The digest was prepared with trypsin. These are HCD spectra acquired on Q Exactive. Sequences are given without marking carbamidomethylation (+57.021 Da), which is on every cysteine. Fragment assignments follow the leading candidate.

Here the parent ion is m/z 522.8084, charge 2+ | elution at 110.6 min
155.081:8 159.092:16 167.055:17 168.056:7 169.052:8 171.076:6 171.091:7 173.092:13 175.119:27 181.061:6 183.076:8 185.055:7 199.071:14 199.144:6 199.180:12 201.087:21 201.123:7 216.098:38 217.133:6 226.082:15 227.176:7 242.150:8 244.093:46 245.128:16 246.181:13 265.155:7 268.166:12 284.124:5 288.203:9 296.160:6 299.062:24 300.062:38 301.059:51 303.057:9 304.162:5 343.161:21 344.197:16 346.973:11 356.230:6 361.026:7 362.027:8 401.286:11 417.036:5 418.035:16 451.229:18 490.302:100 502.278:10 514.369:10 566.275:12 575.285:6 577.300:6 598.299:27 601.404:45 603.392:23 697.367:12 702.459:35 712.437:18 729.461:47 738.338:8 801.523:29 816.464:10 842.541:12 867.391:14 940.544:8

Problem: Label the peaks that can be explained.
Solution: y4 (490.302), b2 (244.093), a2 (216.098), y6 (702.459), y7 (801.523), y5 (603.392), b3 (343.161), int PFV (344.197), b2-H2O (226.082), y2 (246.181)

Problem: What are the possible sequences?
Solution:
1. NEVVIPFVK (very strong)